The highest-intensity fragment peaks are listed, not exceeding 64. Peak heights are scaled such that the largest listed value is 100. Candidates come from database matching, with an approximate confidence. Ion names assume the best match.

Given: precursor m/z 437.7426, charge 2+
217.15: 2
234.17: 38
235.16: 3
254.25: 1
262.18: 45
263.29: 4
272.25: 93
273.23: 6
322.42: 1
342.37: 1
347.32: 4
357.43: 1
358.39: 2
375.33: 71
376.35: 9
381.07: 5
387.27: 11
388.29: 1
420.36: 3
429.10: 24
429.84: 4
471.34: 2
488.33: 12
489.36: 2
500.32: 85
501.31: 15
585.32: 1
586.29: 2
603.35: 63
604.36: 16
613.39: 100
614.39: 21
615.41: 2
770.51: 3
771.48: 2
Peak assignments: 272.25 y2 | 387.27 y3 | 500.32 y4 | 613.39 y5 | 262.18 b2 | 375.33 b3 | 488.33 b4 | 603.35 b5 | 254.25 y2-18 | 471.34 b4-17 | 585.32 b5-18 | 586.29 b5-17 | 234.17 a2 | 347.32 a3 | 429.10 precursor-18^2 | 376.35 b3+i | 388.29 y3+i | 489.36 b4+i | 501.31 y4+i | 604.36 b5+i | 614.39 y5+i
Best candidate: NFIIDPR, almost certain, 99%
Modifications: none; Formula: C40H63N11O11; Monoisotopic mass: 873.4709 Da; Error: -0.2 ppm; Backbone bonds with an ion: 4 of 6; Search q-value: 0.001; Measured neutral mass: 873.471 Da; Residues whose order the peaks leave open: N1-F2, P6-R7

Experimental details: The study's record names Bathymodiolus thermophilus and Bathymodiolus azoricus. Recorded for this sample: material: gill tissue. The digesting enzyme was trypsin. The fragment scans are low resolution (about ±0.5 m/z).